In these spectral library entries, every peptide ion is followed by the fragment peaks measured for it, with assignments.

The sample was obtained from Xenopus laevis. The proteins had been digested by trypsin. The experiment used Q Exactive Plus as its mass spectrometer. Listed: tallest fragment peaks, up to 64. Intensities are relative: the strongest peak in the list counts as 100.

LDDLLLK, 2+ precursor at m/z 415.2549
72.081	2	?
73.047	2	?
84.081	3	imm. K-NH3
86.097	100	imm. L/I
91.058	2	?
99.397	2	?
120.966	3	?
129.102	6	y1-H2O
130.086	3	y1-NH3
147.113	9	y1
157.133	1	?
183.113	5	?
201.123	8	a2
227.175	2	internal-LL
229.118	11	b2
236.941	4	?
242.186	2	y2-H2O
254.951	5	?
260.197	12	y2
316.151	1	a3
316.907	6	?
334.917	13	?
342.202	5	internal-DLL
344.145	19	b3
344.976	5	?
373.279	5	y3
429.234	2	a4
457.229	8	b4
486.366	4	y4
601.392	7	y5
716.417	13	y6
How sure: firm, 99%

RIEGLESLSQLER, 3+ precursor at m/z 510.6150
120.081	9	?
138.615	8	?
159.092	9	?
173.128	25	internal-SL-CO
175.119	46	y1
201.123	10	internal-SL
221.128	26	?
412.794	11	?
412.889	81	?
417.244	25	y3
456.255	33	b4
519.051	9	?
541.344	26	a5
545.302	32	y4
569.343	55	b5
597.290	9	?
632.334	100	y5
698.382	50	b6
745.417	9	y6
767.400	34	b7-H2O
785.410	37	b7
832.447	12	y7
How sure: firm, 99%

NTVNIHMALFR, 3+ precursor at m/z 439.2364
94.074	2	?
98.985	8	?
99.085	2	?
99.404	4	?
110.072	22	imm. H
120.081	3	imm. F
129.102	6	?
136.076	20	?
143.081	2	?
147.112	5	?
171.076	4	?
173.129	3	?
175.118	7	y1
183.112	4	?
188.103	3	a2
200.139	3	?
201.123	2	?
211.107	2	?
214.118	6	?
216.098	3	b2
242.993	7	?
243.021	2	?
253.117	2	?
260.909	7	?
267.106	2	?
267.884	2	?
272.161	3	?
303.202	4	?
322.867	6	?
338.145	8	?
340.877	100	?
340.917	4	?
341.067	3	?
347.848	4	?
358.885	46	?
359.872	2	?
376.848	9	?
387.706	18	y6^2+
392.864	2	?
394.859	21	?
416.285	7	?
433.220	2	?
435.271	3	y3
444.250	2	y7^2+
451.226	5	?
501.271	11	y8^2+
506.310	17	y4
517.333	3	?
519.001	2	?
551.299	2	?
564.311	2	?
635.346	2	?
637.348	21	y5
680.392	2	?
774.404	14	y6
How sure: firm, 99%

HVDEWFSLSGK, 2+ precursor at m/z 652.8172
110.072	100	imm. H
129.102	13	y1-H2O
130.086	11	y1-NH3
143.118	8	?
147.113	11	y1
159.092	9	imm. W
167.055	10	?
204.135	23	y2
209.139	66	a2
237.134	46	b2
291.165	35	y3
355.067	12	?
359.028	27	?
361.026	8	?
491.280	10	y5
639.367	9	?
824.431	9	y7
1068.487	32	y9
How sure: firm, 99%